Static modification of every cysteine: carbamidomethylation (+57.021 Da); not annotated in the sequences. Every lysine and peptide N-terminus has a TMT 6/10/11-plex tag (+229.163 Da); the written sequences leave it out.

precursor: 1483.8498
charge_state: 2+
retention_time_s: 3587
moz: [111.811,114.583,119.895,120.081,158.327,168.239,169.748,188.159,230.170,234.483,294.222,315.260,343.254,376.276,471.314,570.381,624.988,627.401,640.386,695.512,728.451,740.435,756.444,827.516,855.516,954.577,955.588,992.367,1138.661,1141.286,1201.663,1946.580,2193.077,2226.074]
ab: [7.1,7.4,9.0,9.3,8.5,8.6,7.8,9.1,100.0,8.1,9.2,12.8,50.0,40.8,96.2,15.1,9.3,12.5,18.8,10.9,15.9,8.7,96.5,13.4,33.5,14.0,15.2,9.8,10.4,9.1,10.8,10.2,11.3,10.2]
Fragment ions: 376.276: y1 | 640.386: y3 | 343.254: b1 | 471.314: b2 | 570.381: b3 | 627.401: b4 | 756.444: b5 | 855.516: b6 | 954.577: b7 | 1138.661: b9-18 | 315.260: a1 | 728.451: a5 | 827.516: a6 | 120.081: imm F | 230.170: cleaved tag | 955.588: b7 isotope
Proposed sequence: LQVGEVVTTIPTIGFNVETVTYK (strong)
Modifications: only the fixed ones
Molecular formula: C131[13C]8H226N28[15N]2O40
Theoretical neutral mass: 2965.6782 Da
Error: +2.3 ppm
Explained intensity: 77%
Source protein: ADP-ribosylation factor-like protein 1 (Arl1, P61211)
Location: 37-59
Taxon: Mus musculus
Observed mass: 2965.685 Da
Stretches of unproven order: T8-V20, T21-Y22

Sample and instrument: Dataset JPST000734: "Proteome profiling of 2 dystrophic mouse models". In terms of species, the sample is from Mus musculus. Experimental condition: strain: C57BL/6 background; material: tibialis anterior muscle; health: mixed: healthy and Duchenne muscular dystrophy models; time: 80 weeks of age; multiplexed genotypes: wild type, mdx, mdx52 (3 mice each); fraction: IEF fraction 49. The protein sample was treated with trypsin for digestion. Mass spectrometer Q Exactive, fragmentation HCD.